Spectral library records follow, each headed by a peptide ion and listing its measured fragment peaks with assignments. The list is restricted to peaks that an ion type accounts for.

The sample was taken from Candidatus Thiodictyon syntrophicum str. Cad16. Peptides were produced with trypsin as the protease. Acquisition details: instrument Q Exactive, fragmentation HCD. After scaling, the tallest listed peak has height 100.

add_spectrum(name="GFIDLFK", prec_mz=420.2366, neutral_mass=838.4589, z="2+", MZ=[120.081,129.102,130.086,147.112,177.102,201.123,205.097,229.117,233.164,261.160,276.170,294.181,342.202,407.265,522.292,635.374], ab=[100,11,5,14,99,11,16,18,12,3,7,33,21,17,31,52], ann=["imm F","y1-H2O+","y1-NH3+","y1+","a2+","int. ID-CO","b2+","int. ID","int. FI-CO","int. FI","y2-H2O+","y2+","int. IDL","y3+","y4+","y5+"])
Confidence: almost certain

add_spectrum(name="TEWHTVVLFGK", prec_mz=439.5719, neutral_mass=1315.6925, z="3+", MZ=[120.081,129.102,130.086,147.112,159.091,186.124,187.107,203.103,204.134,231.097,324.145,351.202,441.763,464.288,563.356,662.427,763.470], ab=[27,52,15,15,10,19,14,94,74,16,66,100,27,25,19,16,28], ann=["imm F","y1-H2O+","y1-NH3+","y1+","imm W","y2-H2O+","y2-NH3+","a2+","y2+","b2+","int. WH","y3+","y8-H2O++","y4+","y5+","y6+","y7+"])
Confidence: almost certain